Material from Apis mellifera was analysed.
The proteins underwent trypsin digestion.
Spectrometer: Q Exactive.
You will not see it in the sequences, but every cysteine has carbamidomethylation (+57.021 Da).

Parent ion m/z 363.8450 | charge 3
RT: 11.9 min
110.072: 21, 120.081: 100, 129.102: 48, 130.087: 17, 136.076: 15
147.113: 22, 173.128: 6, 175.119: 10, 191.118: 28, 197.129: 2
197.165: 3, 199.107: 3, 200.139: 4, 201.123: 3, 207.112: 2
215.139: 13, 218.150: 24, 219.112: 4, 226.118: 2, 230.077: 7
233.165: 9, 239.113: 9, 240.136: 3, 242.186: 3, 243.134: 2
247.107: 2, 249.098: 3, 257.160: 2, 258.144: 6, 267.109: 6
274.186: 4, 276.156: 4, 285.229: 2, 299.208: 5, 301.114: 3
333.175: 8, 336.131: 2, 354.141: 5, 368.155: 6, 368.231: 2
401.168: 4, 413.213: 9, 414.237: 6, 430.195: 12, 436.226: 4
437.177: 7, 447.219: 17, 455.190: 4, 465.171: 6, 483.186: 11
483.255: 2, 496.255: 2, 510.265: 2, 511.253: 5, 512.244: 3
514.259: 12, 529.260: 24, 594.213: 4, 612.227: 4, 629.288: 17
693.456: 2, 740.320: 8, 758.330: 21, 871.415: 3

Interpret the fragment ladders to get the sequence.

Precursor: m/z 363.8450; charge: 3+; neutral mass: 1088.513 Da.

In the y series, reading runs from the C-terminus and begins at water plus a proton (19.018):
y1 147.113: +128.095 = K
y2 276.156: +129.043 = E
y3 413.213: +137.057 = H
y4 514.259: +101.046 = T
y5 629.288: +115.029 = D
y6 758.330: +129.042 = E
y7 871.415: +113.085 = L/I
Last y ion to MH+: 218.11 = a gap that may be A + F (this step gives no order)

These steps get as far as (218.11 Da)LEDTHEK, leaving the gaps open. Leu and Ile weigh the same, so both are written L.

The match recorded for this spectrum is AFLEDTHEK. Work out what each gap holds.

The gap of 218.11 is AF, calculated 218.106.
The peptide's calculated mass is 1088.514 Da.

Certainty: 99%
Explained peaks: imm H 110.072, imm F 120.081, y1-H2O 129.102, y1-NH3 130.087, y1 147.113, a2 191.118, y3²⁺ 207.112, LE-CO internal 215.139, b2 219.112, TH internal 239.113, LE internal 243.134, HE-H2O internal 249.098, y2-H2O 258.144, HE internal 267.109, y2 276.156, DTH-H2O internal 336.131, DTH internal 354.141, THE internal 368.155, y3 413.213, EDTH internal 483.186, y4-H2O 496.255, y4 514.259, y5 629.288, y6-H2O 740.320, y6 758.330, y7 871.415
Another precursor seems to contribute: KLGDDLNDAK (3+), giving y2 218.150, b2 242.186, b3 299.208, y3 333.175, b4 414.237, y4 447.219, b5 529.260